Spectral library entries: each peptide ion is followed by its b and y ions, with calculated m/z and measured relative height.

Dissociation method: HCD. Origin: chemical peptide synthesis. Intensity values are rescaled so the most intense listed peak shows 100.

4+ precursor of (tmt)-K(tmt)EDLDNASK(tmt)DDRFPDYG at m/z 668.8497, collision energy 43
(239.103 12) <y2>
(294.218 7) <b1^2>
(354.130 2) <y3>
(358.739 11) <b2^2>
(416.252 100) <b3^2>
(451.182 17) <y4>
(472.794 6) <b4^2>
(530.308 61) <b5^2>
(563.664 3) <b9^3>
(587.329 29) <b6^2>
(587.428 4) <b1>
(598.251 4) <y5>
(602.007 12) <b10^3>
(622.848 10) <b7^2>
(640.349 25) <b11^3>
(666.364 4) <b8^2>
(754.352 30) <y6>
(807.391 8) <y12^2>
(831.498 10) <b3>
(869.379 31) <y7>
(921.447 4) <y14^2>
(960.020 4) <b11^2>
(984.406 4) <y8>
(1059.609 5) <b5>

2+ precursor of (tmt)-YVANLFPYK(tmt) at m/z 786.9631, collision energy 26
(376.276 19) <y1>
(393.234 33) <b1>
(492.302 31) <b2>
(539.339 3) <y2>
(563.339 23) <b3>
(636.392 100) <y3>
(677.382 22) <b4>
(783.460 44) <y4>
(790.466 46) <b5>
(896.544 11) <y5>
(937.534 65) <b6>
(1010.587 18) <y6>
(1081.624 28) <y7>
(1180.693 16) <y8>
(1197.651 7) <b8>

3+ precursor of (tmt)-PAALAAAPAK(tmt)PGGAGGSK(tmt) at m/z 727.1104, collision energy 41
(376.276 15) <y1>
(398.260 36) <b2>
(430.245 4) <y8^2>
(463.308 7) <y2>
(469.297 57) <b3>
(520.329 7) <y3>
(577.351 20) <y4>
(582.381 40) <b4>
(608.874 10) <y9^2>
(644.393 2) <y10^2>
(648.388 6) <y5>
(653.418 45) <b5>
(660.924 27) <b10^2>
(692.919 29) <y11^2>
(705.409 13) <y6>
(724.456 49) <b6>
(728.438 10) <y12^2>
(737.961 3) <b12^2>
(762.431 13) <y7>
(763.956 3) <y13^2>
(795.493 40) <b7>
(799.475 7) <y14^2>
(830.501 2) <b15^2>
(856.017 4) <y15^2>
(859.484 100) <y8>
(891.536 2) <y16^2>
(963.582 4) <b9>
(1216.741 2) <y9>
(1384.831 8) <y11>
(1455.868 3) <y12>

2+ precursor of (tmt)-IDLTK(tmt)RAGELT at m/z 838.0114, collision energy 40
(120.066 3) <y1>
(233.150 4) <y2>
(343.254 33) <b1>
(458.281 100) <b2>
(502.309 5) <y7^2>
(515.339 7) <b5^2>
(552.832 2) <y8^2>
(571.365 22) <b3>
(593.390 13) <b6^2>
(609.374 43) <y9^2>
(628.908 4) <b7^2>
(646.352 11) <y6>
(657.419 7) <b8^2>
(666.888 6) <y10^2>
(672.413 12) <b4>
(721.940 58) <b9^2>
(778.482 11) <b10^2>
(1003.610 12) <y7>
(1029.671 7) <b5>
(1104.657 10) <y8>
(1217.741 38) <y9>
(1332.768 18) <y10>

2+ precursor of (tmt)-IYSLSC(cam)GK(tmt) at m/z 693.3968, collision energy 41
(343.254 93) <b1>
(376.276 30) <y1>
(433.297 40) <y2>
(506.318 55) <b2>
(593.350 100) <b3>
(680.360 58) <y4>
(706.434 31) <b4>
(793.444 45) <y5>
(880.476 36) <y6>
(953.496 6) <b6>
(1043.539 58) <y7>

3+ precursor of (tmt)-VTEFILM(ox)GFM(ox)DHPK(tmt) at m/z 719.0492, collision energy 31
(305.697 11) <y3^2>
(329.239 7) <b1>
(376.276 15) <y1>
(473.328 100) <y2>
(538.773 7) <y7^2>
(559.329 11) <b3>
(610.387 15) <y3>
(706.397 26) <b4>
(725.414 11) <y4>
(819.481 37) <b5>
(841.910 4) <b12^2>
(872.450 7) <y5>
(932.565 22) <b6>
(1076.540 7) <y7>
(1079.601 7) <b7>
(1136.622 7) <b8>

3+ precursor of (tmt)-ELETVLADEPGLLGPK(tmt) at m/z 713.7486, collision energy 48
(237.168 6) <y2^2>
(359.213 47) <b1>
(376.276 58) <y1>
(472.297 29) <b2>
(473.328 78) <y2>
(530.350 100) <y3>
(601.339 68) <b3>
(643.434 29) <y4>
(702.387 98) <b4>
(756.518 2) <y5>
(801.456 72) <b5>
(813.540 5) <y6>
(910.592 5) <y7>
(914.540 21) <b6>
(985.577 7) <b7>
(1100.604 16) <b8>
(1229.646 4) <b9>

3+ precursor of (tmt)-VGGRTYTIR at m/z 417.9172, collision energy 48
(175.119 100) <y1>
(288.203 17) <y2>
(300.195 16) <b4^2>
(329.239 28) <b1>
(350.719 8) <b5^2>
(386.260 23) <b2>
(389.251 26) <y3>
(432.250 3) <b6^2>
(443.282 19) <b3>
(462.257 4) <y8^2>
(552.314 14) <y4>
(653.362 9) <y5>

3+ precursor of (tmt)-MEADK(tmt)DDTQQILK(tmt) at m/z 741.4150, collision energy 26
(361.211 6) <b1>
(376.276 18) <y1>
(489.360 23) <y2>
(490.253 7) <b2>
(517.291 3) <b5^2>
(561.290 2) <b3>
(574.805 31) <b6^2>
(602.444 11) <y3>
(632.318 100) <b7^2>
(676.317 23) <b4>
(682.842 9) <b8^2>
(730.502 10) <y4>
(746.871 18) <b9^2>
(773.964 44) <y9^2>
(810.901 32) <b10^2>
(831.477 5) <y10^2>
(866.996 11) <y11^2>
(867.443 28) <b11^2>
(923.985 13) <b12^2>
(931.517 10) <y12^2>
(959.609 33) <y6>
(1033.575 51) <b5>
(1074.636 10) <y7>
(1148.602 1) <b6>
(1189.663 2) <y8>
(1263.629 1) <b7>

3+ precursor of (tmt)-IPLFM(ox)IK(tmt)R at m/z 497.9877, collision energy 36
(175.119 41) <y1>
(266.692 2) <y2^2>
(323.234 9) <y3^2>
(343.254 100) <b1>
(440.307 5) <b2>
(470.286 2) <y5^2>
(532.377 2) <y2>
(553.391 52) <b3>
(575.354 39) <y7^2>
(645.461 4) <y3>
(659.422 7) <b7^2>
(700.460 27) <b4>
(847.495 4) <b5>
(1149.702 2) <y7>

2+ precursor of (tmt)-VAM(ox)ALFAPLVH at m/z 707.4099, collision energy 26
(156.077 100) <y1>
(255.145 28) <y2>
(329.239 4) <b1>
(368.229 2) <y3>
(400.276 1) <b2>
(465.282 33) <y4>
(536.319 6) <y5>
(547.311 2) <b3>
(618.348 4) <b4>
(683.388 2) <y6>
(731.432 13) <b5>
(867.509 1) <y8>
(878.501 15) <b6>
(949.538 44) <b7>
(1085.581 1) <y10>
(1159.675 6) <b9>
(1258.743 9) <b10>

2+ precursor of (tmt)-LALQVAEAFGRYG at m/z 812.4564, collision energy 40
(239.103 13) <y2>
(343.254 100) <b1>
(414.291 56) <b2>
(452.225 7) <y4>
(527.375 52) <b3>
(655.434 64) <b4>
(670.331 35) <y6>
(754.502 25) <b5>
(825.540 24) <b6>
(870.410 15) <y8>
(954.582 22) <b7>
(969.479 22) <y9>
(1025.619 10) <b8>
(1097.537 17) <y10>
(1210.621 8) <y11>
(1281.659 21) <y12>